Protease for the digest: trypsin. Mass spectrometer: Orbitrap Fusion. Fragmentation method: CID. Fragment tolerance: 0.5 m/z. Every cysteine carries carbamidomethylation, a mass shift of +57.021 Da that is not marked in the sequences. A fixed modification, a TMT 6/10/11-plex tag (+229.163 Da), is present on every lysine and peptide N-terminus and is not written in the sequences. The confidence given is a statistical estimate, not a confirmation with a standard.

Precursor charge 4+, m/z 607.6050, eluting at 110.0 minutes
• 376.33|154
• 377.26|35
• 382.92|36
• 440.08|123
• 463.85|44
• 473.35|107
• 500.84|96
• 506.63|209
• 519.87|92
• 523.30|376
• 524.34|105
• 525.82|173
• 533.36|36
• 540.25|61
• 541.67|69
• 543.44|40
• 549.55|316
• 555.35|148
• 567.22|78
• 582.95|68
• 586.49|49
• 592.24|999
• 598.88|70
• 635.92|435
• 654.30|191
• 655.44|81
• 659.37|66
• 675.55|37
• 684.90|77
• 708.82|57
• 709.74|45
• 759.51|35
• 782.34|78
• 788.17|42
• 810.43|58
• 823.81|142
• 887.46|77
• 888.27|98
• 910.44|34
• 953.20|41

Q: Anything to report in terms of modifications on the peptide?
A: None to report.

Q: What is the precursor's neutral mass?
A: 2426.391 Da, which is the difference m/z − 1.00728 multiplied by 4.

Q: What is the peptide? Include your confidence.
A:
#1 RVPLSVAIHDVTGAQMFK: 0.99

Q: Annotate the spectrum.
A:
376.33 → y1
377.26 → y1 13C
440.08 → b10(3+)
506.63 → b12(3+) or y7(2+)
523.30 → y2
524.34 → y2 13C
525.82 → b13(3+)
533.36 → b8(2+)
549.55 → y13(3+) or b14(3+)
592.24 → b15(3+)
635.92 → b16(3+)
654.30 → y3
655.44 → y3 13C
659.37 → b10(2+)
708.82 → b11(2+)
759.51 → b12(2+)
782.34 → y4
823.81 → y13(2+) or b14(2+)
887.46 → b15(2+)
910.44 → y6
953.20 → b16(2+)

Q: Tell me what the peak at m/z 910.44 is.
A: The annotation at m/z 910.44 is y6, which stands for the last 6 residues (GAQMFK), charge 1+.